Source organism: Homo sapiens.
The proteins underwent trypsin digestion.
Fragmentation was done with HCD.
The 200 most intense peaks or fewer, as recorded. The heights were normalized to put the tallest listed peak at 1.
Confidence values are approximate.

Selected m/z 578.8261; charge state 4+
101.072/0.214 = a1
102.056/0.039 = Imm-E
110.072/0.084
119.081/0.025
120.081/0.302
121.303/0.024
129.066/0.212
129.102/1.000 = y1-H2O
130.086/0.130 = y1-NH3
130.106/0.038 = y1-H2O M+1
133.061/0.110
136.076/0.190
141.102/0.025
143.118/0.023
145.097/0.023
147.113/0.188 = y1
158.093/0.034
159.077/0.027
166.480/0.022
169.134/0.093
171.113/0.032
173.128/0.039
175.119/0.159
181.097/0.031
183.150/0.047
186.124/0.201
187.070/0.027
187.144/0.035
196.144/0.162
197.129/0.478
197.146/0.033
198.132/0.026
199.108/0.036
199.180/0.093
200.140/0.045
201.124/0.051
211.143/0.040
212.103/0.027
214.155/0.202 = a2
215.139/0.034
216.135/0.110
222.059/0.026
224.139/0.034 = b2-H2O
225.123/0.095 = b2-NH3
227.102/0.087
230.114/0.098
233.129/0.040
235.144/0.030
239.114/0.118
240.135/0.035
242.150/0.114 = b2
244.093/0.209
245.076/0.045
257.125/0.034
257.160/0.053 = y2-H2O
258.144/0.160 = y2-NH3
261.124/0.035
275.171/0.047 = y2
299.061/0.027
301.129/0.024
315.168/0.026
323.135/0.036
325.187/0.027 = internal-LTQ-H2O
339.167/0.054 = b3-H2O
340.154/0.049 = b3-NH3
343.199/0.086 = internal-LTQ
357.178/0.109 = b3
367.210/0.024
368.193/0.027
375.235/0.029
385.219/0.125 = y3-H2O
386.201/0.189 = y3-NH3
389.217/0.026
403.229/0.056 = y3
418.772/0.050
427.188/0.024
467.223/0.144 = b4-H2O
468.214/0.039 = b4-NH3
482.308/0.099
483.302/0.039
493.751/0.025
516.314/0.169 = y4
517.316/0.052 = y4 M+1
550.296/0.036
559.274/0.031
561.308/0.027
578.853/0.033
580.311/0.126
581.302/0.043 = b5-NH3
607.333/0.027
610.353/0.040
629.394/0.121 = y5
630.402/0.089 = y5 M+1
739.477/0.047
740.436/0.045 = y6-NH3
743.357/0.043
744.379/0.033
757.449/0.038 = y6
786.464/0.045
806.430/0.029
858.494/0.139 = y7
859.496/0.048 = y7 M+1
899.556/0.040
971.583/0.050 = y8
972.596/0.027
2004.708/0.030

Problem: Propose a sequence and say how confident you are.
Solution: QIDQLSKDEVGKLTQIIQQK
Assignment confidence: firm

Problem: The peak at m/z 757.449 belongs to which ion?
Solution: m/z: 757.449 | Ion: y6 | Description: the last 6 residues (QIIQQK), charge 1+